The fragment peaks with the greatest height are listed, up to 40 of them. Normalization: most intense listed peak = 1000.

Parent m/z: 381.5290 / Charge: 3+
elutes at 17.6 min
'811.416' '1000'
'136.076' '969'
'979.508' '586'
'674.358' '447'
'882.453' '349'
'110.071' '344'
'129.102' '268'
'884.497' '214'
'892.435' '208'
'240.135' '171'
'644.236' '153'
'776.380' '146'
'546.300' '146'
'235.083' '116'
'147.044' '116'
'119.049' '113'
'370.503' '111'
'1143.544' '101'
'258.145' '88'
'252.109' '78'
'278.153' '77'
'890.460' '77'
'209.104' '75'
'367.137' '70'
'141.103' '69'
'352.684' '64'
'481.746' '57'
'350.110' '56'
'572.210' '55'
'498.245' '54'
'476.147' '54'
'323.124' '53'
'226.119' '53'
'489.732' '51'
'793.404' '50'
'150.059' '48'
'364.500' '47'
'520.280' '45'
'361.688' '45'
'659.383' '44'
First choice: YPAHQNRVSA
Probability correct: 99%
Modifications: none
Calculated mass: 1141.5629 Da
Precursor error: +2.0 ppm
Share of listed intensity explained: 60%
Cleavages seen: 5 of 9
Organism: Homo sapiens
Precursor neutral mass: 1141.565 Da
Order not fixed by the main ion series: N6-A10
Fragment ions: 110.071 (immonium H), 136.076 (immonium Y), 209.104 (AH internal), 258.145 (y3-H2O+), 481.746 (y9-NH3++), 546.300 (y5+), 674.358 (y6+), 793.404 (y7-H2O+), 811.416 (y7+), 882.453 (y8+), 979.508 (y9+)

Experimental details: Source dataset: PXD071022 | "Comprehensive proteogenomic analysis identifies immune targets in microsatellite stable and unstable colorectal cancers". Origin (species): Homo sapiens. Sample details: material: primary tumor tissue (colon); clinical group: colorectal adenocarcinoma; extract: HLA class I peptides (W6/32 immunoprecipitation). Protease digestion: not performed. Tandem mass spectra were obtained on Orbitrap Ascend.